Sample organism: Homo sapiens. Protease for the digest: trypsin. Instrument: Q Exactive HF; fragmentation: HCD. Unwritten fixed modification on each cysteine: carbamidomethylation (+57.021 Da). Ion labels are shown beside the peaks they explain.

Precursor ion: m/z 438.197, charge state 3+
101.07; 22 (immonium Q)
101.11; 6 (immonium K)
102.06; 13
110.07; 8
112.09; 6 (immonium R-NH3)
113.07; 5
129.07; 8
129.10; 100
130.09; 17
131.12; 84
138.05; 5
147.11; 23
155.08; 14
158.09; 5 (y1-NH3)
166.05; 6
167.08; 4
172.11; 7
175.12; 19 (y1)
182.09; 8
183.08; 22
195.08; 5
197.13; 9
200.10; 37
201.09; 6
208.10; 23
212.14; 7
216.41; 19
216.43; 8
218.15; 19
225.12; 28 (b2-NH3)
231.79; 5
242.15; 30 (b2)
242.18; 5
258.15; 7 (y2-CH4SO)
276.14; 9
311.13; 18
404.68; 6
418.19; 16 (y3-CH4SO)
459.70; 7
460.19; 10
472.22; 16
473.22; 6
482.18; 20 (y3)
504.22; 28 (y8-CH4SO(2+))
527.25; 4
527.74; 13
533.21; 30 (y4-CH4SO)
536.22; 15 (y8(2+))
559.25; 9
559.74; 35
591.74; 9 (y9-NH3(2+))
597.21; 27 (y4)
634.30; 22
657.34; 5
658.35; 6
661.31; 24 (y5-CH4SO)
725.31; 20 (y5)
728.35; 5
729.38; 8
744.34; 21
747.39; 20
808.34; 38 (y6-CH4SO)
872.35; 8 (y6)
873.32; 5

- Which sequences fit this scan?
    LQAQM[+15.9949]KDCM[+15.9949]R - 99%

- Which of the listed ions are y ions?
  y1, y3, y4, y5, y6 and y8.

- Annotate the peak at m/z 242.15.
  The signal at m/z 242.15 corresponds to b2, namely the first 2 residues (LQ), charge 1+.

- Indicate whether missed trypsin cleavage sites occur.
  After K6; 1 in total.